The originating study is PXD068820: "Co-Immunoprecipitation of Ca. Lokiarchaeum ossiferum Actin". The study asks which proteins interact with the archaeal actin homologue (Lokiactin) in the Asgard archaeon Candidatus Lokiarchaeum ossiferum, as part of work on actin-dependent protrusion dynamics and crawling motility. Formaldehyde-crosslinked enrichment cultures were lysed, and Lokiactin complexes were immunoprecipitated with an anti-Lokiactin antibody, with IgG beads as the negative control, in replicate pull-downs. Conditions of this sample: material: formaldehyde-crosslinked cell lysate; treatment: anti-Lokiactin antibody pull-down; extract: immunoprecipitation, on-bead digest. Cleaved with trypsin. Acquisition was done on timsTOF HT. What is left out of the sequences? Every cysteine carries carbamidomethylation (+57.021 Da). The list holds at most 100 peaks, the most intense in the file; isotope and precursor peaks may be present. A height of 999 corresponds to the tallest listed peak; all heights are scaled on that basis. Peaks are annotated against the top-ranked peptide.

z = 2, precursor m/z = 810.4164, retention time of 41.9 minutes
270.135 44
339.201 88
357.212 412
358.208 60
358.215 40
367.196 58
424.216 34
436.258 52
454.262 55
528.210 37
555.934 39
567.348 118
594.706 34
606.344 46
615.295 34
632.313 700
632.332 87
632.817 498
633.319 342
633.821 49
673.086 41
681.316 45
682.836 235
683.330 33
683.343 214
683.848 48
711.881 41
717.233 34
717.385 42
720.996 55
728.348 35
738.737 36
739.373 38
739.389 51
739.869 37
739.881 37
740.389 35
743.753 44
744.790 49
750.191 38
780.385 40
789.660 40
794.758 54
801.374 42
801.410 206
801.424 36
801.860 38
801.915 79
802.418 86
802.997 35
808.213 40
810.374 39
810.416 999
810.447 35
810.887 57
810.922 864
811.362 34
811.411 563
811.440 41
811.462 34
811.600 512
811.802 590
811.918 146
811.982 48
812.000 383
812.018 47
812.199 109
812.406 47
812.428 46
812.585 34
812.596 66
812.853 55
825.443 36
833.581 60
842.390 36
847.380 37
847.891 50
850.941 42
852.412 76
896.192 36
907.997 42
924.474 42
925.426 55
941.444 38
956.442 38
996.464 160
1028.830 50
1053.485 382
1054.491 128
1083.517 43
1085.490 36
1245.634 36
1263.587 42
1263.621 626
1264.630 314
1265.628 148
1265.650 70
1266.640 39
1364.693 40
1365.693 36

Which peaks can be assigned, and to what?
339.20 b(4)-H2O; 357.21 b(4); 358.22 b(4) isotope; 367.20 y(3); 424.22 y(4); 436.26 b(5)-H2O; 454.26 b(5); 567.35 b(6); 632.31 y(13)++; 632.82 y(13)++ isotope; 633.32 y(13)++ 2nd isotope; 633.82 y(13)++ 3rd isotope; 682.84 y(14)++; 683.34 y(14)++ isotope; 683.85 y(14)++ 2nd isotope; 739.37 y(15)++; 739.87 y(15)++ isotope; 739.88 y(15)++ isotope; 740.39 y(15)++ 2nd isotope; 801.41 prec-H2O++; 801.92 prec-H2O++ isotope; 802.42 prec-H2O++ 2nd isotope; 810.42 prec++; 810.92 prec++ isotope; 825.44 b(10); 852.41 y(8); 996.46 y(10); 1053.49 y(11); 1054.49 y(11) isotope; 1083.52 b(12); 1245.63 y(13)-H2O; 1263.62 y(13); 1264.63 y(13) isotope; 1265.63 y(13) 2nd isotope; 1266.64 y(13) 3rd isotope; 1364.69 y(14); 1365.69 y(14) isotope

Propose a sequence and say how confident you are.
AALTPLGGSGEELGGYK (99%)

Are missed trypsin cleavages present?
Zero missed sites.

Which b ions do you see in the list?
b4, b5, b6, b10 and b12.